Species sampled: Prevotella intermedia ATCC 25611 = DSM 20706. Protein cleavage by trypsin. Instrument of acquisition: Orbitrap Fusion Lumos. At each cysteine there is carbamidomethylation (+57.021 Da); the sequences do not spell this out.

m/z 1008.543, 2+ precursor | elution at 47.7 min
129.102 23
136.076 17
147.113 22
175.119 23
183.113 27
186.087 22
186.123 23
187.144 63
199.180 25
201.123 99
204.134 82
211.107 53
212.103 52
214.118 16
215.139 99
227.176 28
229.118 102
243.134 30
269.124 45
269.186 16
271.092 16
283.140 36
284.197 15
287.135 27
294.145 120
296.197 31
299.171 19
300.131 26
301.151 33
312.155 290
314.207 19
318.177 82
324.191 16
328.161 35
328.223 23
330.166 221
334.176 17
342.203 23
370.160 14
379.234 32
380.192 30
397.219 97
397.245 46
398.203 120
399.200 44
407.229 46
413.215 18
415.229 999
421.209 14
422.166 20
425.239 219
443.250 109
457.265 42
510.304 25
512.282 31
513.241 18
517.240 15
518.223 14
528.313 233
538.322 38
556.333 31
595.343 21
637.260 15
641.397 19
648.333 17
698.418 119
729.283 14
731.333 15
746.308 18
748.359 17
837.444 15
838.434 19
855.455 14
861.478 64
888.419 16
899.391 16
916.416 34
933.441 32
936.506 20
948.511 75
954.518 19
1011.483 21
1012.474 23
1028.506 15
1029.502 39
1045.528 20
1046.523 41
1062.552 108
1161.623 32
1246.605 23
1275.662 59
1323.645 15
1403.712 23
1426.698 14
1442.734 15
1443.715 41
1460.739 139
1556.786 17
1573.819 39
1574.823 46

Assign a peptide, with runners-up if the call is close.
EVTLLGQNVNSYGLLPNGK, very high

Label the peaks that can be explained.
129.102 is y1-H2O+, 136.076 is immonium Y, 147.113 is y1+, 186.087 is int. GQ, 186.123 is y2-H2O+, 187.144 is int. TL-CO, 199.180 is int. LL-CO, 201.123 is a2+, 204.134 is y2+, 211.107 is b2-H2O+, 212.103 is int. PN, 214.118 is int. NV, 215.139 is int. TL, 227.176 is int. LL, 229.118 is b2+, 269.124 is int. PNG, 284.197 is int. LLG, 296.197 is int. VTL-H2O, 299.171 is int. LGQ, 300.131 is int. GQN, 301.151 is y3-NH3+, 312.155 is b3-H2O+, 314.207 is int. VTL, 318.177 is y3+, 328.161 is int. NVN, 328.223 is int. TLL, 330.166 is b3+, 334.176 is int. YGL, 397.219 is y4-H2O+, 398.203 is y4-NH3+, 399.200 is int. GQNV, 413.215 is int. LGQN, 415.229 is y4+, 421.209 is int. SYGL, 422.166 is int. NSYG, 425.239 is b4-H2O+, 443.250 is b4+, 528.313 is y5+, 538.322 is b5-H2O+, 556.333 is b5+, 595.343 is b6-H2O+, 641.397 is y6+, 698.418 is y7+, 837.444 is b8-H2O+, 838.434 is b8-NH3+, 855.455 is b8+, 861.478 is y8+, 936.506 is b9-H2O+, 948.511 is y9+, 954.518 is b9+, 1045.528 is y10-NH3+, 1062.552 is y10+, 1161.623 is y11+, 1275.662 is y12+, 1403.712 is y13+, 1442.734 is y14-H2O+, 1443.715 is y14-NH3+, 1460.739 is y14+, 1556.786 is y15-NH3+, 1573.819 is y15+, 1574.823 is y15+ isotope

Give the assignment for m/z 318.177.
The peak at m/z 318.177 comes from y3+, that is, the last 3 residues (NGK), charge 1+.